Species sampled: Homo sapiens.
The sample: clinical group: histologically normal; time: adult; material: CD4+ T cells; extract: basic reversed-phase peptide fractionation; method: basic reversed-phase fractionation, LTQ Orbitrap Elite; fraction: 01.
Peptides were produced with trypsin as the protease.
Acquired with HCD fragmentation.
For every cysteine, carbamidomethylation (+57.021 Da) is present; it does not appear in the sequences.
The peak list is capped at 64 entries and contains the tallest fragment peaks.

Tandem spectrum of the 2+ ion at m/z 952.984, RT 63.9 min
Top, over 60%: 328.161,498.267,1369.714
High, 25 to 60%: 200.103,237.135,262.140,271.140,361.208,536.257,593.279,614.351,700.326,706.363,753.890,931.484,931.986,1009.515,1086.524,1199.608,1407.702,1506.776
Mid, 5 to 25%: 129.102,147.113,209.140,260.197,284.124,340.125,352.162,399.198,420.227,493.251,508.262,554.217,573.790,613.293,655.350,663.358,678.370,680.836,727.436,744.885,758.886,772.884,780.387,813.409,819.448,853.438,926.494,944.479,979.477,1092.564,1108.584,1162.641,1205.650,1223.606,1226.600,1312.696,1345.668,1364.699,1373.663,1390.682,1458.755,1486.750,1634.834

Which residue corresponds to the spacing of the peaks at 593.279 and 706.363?
The step is 113.084; leucine or isoleucine (L/I) has residue mass 113.084 and matches it.

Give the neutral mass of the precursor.
The calculation (m/z − 1.00728) × 2 returns 1903.953 Da.

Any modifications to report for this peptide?
Yes, record carbamylation on the N-terminus.

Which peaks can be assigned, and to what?
y1 = 147.113, y2 = 262.140, y3 = 361.208, y4 = 498.267, y5 = 613.293, y6 = 700.326, y7 = 813.409, y8 = 926.494, y9 = 1086.524, y10 = 1199.608, y11 = 1312.696, y12 = 1369.714, y13 = 1506.776, y13++ = 753.890, y15 = 1634.834, y16++ = 853.438, b2 = 200.103, b3 = 271.140, b4 = 328.161, b5 = 399.198, b6 = 536.257, b7 = 593.279, b8 = 706.363, b9 = 819.448, b10 = 979.477, b11 = 1092.564, b12 = 1205.650, b14 = 1407.702, b15++ = 772.884, y1-H2O = 129.102, y13-H2O++ = 744.885, a6 = 508.262, a8 = 678.370, precursor-NH3++ = 944.479, int(HV-CO) = 209.140, int(HV) = 237.135, int(SDH) = 340.125, int(DHV) = 352.162

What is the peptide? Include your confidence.
* [Carbamyl]-GVAGAHGLLCLLSDHVDK: near certain